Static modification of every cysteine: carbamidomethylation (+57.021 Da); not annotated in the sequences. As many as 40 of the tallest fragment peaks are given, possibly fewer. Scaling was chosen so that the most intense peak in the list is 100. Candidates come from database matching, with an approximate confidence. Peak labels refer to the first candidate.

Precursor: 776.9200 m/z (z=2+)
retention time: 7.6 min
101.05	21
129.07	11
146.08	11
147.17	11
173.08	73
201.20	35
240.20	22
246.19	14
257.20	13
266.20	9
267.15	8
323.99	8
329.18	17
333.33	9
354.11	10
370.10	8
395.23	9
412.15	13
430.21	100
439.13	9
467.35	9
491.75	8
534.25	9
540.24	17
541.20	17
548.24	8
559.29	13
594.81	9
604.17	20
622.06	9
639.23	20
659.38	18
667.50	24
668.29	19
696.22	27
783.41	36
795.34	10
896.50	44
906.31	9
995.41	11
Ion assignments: 147.17 is y1+ +K; 246.19 is y2+ +V; 333.33 is y3+ +S; 430.21 is y4+ +P; 559.29 is y5+ +E; 783.41 is y7+ +SH; 896.50 is y8+ +L; 995.41 is y9+ +V; 201.20 is b2+ +SL; 329.18 is b3+ +Q; 129.07 is y1-H2O+; 439.13 is b4-H2O+; 540.24 is b5-H2O+; 541.20 is b5-NH3+; 173.08 is a2+
ID: SLQQTVLSHEPSVK
P(correct): 99%
Next best: -
Modifications: none
Monoisotopic mass: 1551.8257 Da
Precursor error: -0.1 ppm
Observed mass: 1551.825 Da
Order not fixed by the main ion series: S1-L2, Q4-T5, S8-H9

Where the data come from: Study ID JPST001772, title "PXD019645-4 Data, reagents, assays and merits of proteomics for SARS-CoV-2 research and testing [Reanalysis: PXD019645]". Cleaved with trypsin. Acquisition was done on Orbitrap Fusion Lumos. Fragment tolerance: 0.5 m/z.